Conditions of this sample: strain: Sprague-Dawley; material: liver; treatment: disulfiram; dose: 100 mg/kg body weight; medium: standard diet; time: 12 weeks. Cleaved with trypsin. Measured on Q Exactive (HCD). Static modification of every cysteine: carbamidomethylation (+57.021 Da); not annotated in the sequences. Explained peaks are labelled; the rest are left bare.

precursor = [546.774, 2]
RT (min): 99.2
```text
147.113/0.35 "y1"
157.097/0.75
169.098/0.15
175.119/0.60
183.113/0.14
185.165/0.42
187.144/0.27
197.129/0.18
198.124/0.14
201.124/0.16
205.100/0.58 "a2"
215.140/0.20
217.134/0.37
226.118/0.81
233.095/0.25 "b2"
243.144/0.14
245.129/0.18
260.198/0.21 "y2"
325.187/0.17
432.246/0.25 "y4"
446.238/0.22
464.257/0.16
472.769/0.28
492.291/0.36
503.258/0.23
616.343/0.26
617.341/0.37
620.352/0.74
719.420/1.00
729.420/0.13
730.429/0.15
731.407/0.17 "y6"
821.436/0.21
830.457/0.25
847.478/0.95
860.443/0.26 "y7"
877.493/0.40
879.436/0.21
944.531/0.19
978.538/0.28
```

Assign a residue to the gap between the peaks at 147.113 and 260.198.
The spacing of 113.085 matches leucine or isoleucine (L/I), whose residue mass is 113.084.

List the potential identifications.
TMEWIGDIK (confident, 98%)
Likely interfering peptide: FPQVQAFVR, charge 2, m/z 546.31; its peaks: y1 = 175.12, b2 = 245.13, y4 = 492.29, y5 = 620.35, y6 = 719.42, y7 = 847.48, y8 = 944.53